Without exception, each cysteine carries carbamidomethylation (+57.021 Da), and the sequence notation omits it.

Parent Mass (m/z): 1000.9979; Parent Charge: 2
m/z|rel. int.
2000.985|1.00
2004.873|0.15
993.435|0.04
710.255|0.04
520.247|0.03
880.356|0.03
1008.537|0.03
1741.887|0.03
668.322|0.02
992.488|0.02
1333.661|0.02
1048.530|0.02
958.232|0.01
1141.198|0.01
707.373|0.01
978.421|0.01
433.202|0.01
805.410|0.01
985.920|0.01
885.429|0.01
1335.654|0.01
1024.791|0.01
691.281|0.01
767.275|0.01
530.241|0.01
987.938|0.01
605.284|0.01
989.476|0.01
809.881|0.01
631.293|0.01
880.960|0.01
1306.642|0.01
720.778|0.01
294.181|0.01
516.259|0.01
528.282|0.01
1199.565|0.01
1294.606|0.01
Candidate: CVN(-nh3)SEHGLLTTVAYQLGR
Confidence in the match: very weak, 35%
Peak labels:
y6: 707.373
y9: 1008.537
y16: 1741.887
b6: 710.255
b7: 767.275
b8: 880.356
b9: 993.435
b12: 1294.606
b16²⁺: 885.429
precursor-NH3²⁺: 992.488
precursor: 2000.985

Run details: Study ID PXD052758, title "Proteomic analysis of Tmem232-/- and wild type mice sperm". Species sampled: Mus musculus. The sample: material: sperm from caudal epididymis; time: 8 weeks old; multiplexed genotypes: Tmem232 knockout and wild type. The digest was prepared with trypsin. The experiment used timsTOF Pro as its mass spectrometer. The software merged each recognised isotope cluster into one peak at charge 1.